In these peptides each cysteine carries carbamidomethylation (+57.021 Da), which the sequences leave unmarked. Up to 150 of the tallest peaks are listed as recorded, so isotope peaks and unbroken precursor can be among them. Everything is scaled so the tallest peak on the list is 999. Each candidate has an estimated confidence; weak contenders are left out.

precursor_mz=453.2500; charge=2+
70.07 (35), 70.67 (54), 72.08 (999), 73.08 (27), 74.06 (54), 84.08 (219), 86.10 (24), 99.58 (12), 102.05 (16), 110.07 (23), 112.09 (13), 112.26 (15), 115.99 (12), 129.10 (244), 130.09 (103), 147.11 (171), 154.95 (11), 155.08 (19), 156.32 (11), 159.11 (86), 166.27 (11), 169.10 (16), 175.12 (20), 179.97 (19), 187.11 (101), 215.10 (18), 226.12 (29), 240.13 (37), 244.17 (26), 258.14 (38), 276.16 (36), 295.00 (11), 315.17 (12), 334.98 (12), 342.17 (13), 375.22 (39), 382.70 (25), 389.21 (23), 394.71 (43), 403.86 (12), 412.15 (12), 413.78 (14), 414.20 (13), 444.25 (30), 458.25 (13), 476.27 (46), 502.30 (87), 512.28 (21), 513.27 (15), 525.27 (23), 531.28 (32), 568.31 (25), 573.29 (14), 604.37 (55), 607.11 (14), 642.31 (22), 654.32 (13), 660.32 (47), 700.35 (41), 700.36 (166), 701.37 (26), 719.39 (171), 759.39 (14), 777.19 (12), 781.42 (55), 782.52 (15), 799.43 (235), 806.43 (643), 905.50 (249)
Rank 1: VSDKTVEK
Posterior probability: 99%
Precursor mass error: -1.2 ppm | Share of listed intensity explained: 72% | Bond coverage: 7 of 7 | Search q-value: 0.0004
Labelled peaks: y1 147.11; y2 276.16; y3 375.22; y4 476.27; y5 604.37; y6 719.39; y7 806.43; b2 187.11; b5 531.28; b7 759.39; y1-H2O 129.10; y1-NH3 130.09; y2-H2O 258.14; y7-H2O²⁺ 394.71; b2-H2O 169.10; b5-H2O 513.27; a2 159.11; precursor-H2O²⁺ 444.25; precursor 905.50; immonium V 72.08; immonium T 74.06; immonium K-NH3 84.08; immonium E 102.05; immonium V 13C 73.08

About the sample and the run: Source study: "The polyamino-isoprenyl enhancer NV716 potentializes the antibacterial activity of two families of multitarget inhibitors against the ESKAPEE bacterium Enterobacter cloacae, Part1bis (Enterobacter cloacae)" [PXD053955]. Sample: Enterobacter cloacae. Experimental condition: strain: ATCC 23355; material: cell lysate; extract: streptavidin enrichment of click-labelled proteins. The enzyme used for digestion was trypsin. Recorded on Q Exactive Plus. The software merged each recognised isotope cluster into one peak at charge 1.